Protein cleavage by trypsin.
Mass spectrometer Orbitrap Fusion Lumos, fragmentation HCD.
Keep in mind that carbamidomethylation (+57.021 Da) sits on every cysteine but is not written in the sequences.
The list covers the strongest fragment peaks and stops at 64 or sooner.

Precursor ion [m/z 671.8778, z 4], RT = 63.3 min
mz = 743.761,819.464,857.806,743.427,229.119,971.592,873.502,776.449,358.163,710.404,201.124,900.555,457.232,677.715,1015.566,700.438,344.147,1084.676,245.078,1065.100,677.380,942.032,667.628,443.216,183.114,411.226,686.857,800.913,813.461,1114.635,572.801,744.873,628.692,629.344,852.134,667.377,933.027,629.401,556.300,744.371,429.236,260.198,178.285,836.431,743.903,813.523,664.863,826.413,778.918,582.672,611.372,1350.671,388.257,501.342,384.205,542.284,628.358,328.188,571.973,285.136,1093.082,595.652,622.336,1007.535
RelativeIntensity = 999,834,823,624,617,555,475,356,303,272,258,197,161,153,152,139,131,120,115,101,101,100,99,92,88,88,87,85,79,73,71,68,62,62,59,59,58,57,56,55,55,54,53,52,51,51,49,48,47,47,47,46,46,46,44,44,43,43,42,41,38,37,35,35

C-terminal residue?
That is lysine (K).

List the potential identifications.
#1 IDEVVVFHPLGEQHIASIAQIQLK - 0.99

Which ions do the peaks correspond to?
y2+ (260.198), y3+ (388.257), y4+ (501.342), y5+ (629.401), y6+ (700.438), y7+ (813.523), y8+ (900.555), y9+ (971.592), y10+ (1084.676), y11++ (611.372), y16++ (873.502), y16+++ (582.672), y17++ (942.032), y17+++ (628.358), y18++ (1015.566), y18+++ (677.380), y19++ (1065.100), y19+++ (710.404), y20++ (1114.635), y20+++ (743.427), y21+++ (776.449), y22+++ (819.464), y23+++ (857.806), b2+ (229.119), b3+ (358.163), b4+ (457.232), b5+ (556.300), b14++ (800.913), b15+++ (571.973), b16+++ (595.652), y17-H2O++ (933.027), a2+ (201.124), a4+ (429.236), p-H2O++++ (667.377), p-NH3++++ (667.628), internal-DE (245.078), internal-FH (285.136), internal-EVV (328.188), internal-DEV (344.147), internal-VFH (384.205), internal-DEVV (443.216), y17+++ iso1 (628.692), y18+++ iso1 (677.715), y20+++ iso1 (743.761)